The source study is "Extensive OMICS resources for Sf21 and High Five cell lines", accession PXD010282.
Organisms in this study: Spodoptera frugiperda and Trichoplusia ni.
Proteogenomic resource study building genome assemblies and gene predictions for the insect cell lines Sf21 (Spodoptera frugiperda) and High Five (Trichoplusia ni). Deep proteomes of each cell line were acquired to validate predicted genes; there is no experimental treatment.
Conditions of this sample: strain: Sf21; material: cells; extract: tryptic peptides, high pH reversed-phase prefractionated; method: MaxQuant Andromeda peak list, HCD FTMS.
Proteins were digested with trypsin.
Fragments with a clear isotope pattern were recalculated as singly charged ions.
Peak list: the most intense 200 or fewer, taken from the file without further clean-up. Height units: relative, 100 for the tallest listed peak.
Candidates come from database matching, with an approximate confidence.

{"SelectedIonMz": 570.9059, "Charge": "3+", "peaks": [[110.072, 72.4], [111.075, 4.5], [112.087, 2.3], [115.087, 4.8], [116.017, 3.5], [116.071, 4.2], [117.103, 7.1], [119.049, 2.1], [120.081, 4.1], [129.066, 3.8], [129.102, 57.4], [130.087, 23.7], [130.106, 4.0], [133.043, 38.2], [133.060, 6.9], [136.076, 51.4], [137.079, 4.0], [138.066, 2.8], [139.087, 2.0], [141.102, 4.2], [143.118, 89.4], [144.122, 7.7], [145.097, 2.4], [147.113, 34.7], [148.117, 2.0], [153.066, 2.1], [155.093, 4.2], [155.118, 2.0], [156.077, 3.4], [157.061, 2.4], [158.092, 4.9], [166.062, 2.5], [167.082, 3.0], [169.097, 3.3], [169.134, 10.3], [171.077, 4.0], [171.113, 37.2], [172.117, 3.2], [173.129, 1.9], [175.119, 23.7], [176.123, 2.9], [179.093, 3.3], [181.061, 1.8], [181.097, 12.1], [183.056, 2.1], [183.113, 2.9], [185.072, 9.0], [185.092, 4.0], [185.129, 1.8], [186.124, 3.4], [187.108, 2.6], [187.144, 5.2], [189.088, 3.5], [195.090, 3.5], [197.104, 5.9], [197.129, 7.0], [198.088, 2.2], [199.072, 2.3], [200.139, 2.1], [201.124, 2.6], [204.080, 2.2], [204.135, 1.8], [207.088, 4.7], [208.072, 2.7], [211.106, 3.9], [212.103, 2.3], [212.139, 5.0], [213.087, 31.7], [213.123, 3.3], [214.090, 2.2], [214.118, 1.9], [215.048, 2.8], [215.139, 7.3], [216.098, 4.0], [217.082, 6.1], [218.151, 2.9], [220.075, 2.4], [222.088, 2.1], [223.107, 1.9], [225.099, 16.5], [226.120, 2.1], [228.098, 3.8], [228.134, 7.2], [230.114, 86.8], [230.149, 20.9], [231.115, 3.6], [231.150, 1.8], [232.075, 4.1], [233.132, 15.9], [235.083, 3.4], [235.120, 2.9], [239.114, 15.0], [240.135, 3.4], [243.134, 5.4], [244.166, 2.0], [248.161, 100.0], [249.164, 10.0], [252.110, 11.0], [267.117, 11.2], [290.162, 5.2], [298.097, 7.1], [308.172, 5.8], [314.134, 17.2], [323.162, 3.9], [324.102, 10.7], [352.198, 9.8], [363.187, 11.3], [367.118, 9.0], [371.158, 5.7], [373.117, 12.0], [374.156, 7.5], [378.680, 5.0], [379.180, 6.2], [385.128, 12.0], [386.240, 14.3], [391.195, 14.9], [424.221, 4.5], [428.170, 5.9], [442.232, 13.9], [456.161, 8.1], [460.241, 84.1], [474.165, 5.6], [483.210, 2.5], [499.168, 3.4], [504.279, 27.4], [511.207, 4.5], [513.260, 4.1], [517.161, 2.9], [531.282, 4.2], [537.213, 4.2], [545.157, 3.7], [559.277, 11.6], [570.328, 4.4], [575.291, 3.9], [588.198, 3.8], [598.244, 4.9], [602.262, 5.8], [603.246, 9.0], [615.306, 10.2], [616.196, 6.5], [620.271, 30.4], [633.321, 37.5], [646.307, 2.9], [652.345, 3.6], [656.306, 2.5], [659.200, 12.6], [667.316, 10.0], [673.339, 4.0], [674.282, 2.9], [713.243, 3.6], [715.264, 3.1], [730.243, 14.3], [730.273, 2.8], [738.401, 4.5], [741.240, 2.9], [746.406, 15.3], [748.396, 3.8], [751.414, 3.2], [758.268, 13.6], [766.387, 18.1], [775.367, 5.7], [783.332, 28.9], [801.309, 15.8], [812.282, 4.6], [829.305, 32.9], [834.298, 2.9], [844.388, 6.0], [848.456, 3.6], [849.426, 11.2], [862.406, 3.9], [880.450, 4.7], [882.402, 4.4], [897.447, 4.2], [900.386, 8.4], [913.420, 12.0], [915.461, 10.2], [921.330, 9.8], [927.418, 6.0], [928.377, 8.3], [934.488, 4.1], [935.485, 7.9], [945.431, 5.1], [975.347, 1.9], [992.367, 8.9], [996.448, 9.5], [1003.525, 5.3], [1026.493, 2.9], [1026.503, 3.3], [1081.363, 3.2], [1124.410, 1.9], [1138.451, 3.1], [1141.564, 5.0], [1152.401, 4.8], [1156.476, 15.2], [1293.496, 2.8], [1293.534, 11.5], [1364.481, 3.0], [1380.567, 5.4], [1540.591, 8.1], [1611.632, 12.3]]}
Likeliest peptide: VAC(cam)SHC(cam)NVYC(cam)PDTK, 0.99
PTMs: carbamidomethylation on C3, carbamidomethylation on C6 and carbamidomethylation on C10; Calculated monoisotopic mass: 1709.6960 Da; Error: -0.1 ppm; Share of listed intensity explained: 55%; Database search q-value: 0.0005; Observed mass: 1709.696 Da
Assignments: 147.113: y1 +K, 248.161: y2 +T, 363.187: y3 +D, 460.241: y4 +P, 620.271: y5 +C(cam), 783.332: y6 +Y, 882.402: y7 +V, 996.448: y8 +N, 1156.476: y9 +C(cam), 1293.534: y10 +H, 1380.567: y11 +S, 1540.591: y12 +C(cam), 1611.632: y13 +A, 171.113: b2 +VA, 715.264: b6, 829.305: b7 +N, 928.377: b8 +V, 129.102: y1-H2O, 130.087: y1-NH3, 230.149: y2-H2O, 116.071: y2-NH3^2+, 442.232: y4-H2O, 602.262: y5-H2O, 603.246: y5-NH3, 812.282: b7-NH3, 537.213: b9-H2O^2+, 143.118: a2, 801.309: a7, 900.386: a8, 185.092: PD-CO internal, 186.124: NV-CO internal, 189.088: DT-CO internal, 197.104: SH-CO internal, 199.072: DT-H2O internal, 204.080: AC(cam)-CO internal, 207.088: SH-H2O internal, 213.087: PD internal, 214.118: NV internal, 217.082: DT internal, 225.099: SH internal, 232.075: AC(cam) internal, 298.097: HC(cam) internal, 314.134: PDT internal, 324.102: YC(cam) internal, 367.118: C(cam)SH-H2O internal, 373.117: C(cam)PD internal, 385.128: C(cam)SH internal, 474.165: C(cam)PDT internal, 511.207: HC(cam)NV internal, 545.157: C(cam)SHC(cam) internal, 110.072: imm H, 133.043: imm C(cam), 136.076: imm Y, 111.075: imm H isotope, 130.106: y1-H2O isotope, 137.079: imm Y isotope, 144.122: a2 isotope, 148.117: y1 isotope, 172.117: b2 isotope, 214.090: PD internal isotope, 231.150: y2-H2O isotope, 249.164: y2 isotope